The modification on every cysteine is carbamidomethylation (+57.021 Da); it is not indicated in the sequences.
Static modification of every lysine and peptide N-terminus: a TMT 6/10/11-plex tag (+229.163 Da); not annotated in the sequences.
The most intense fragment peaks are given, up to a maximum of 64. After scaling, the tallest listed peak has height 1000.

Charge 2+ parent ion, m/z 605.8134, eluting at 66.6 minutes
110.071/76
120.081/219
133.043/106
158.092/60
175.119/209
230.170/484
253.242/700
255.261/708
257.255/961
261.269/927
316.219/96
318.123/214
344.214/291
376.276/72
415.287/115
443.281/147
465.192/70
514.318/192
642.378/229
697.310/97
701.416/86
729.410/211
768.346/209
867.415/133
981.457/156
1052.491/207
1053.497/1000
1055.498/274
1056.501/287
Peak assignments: y1 = 175.12; y6 = 697.31; y7 = 768.35; y8 = 867.42; b1 = 344.21; b2 = 443.28; b3 = 514.32; b5 = 642.38; b6 = 729.41; y1-NH3 = 158.09; y2-NH3 = 318.12; y3-NH3 = 465.19; a1 = 316.22; a2 = 415.29; a6 = 701.42; imm F = 120.08; imm C(cam) = 133.04; intact tag = 230.17
Peptide matches:
#1 NVAAGSFCR: secure, 99%
Modifications: only the fixed ones | Matched intensity: 37% | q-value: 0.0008 | Protein match: G8 domain-containing protein (MGAL_10B015038, A0A8B6BGH7) | Position in protein: 550-558 | Species: Mytilus galloprovincialis | Measured neutral mass: 1209.612 Da

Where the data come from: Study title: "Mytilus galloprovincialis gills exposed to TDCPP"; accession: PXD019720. Species: Mytilus galloprovincialis. Experimental condition: run type: fraction series; material: gills; mixed conditions: control, solvent control (acetone) and TDCPP 10 µg/L at 7 and 28 days; extract: high pH reversed-phase peptide fraction; fraction: fraction 6. Cleavage enzyme: trypsin. Acquired on LTQ Orbitrap Elite.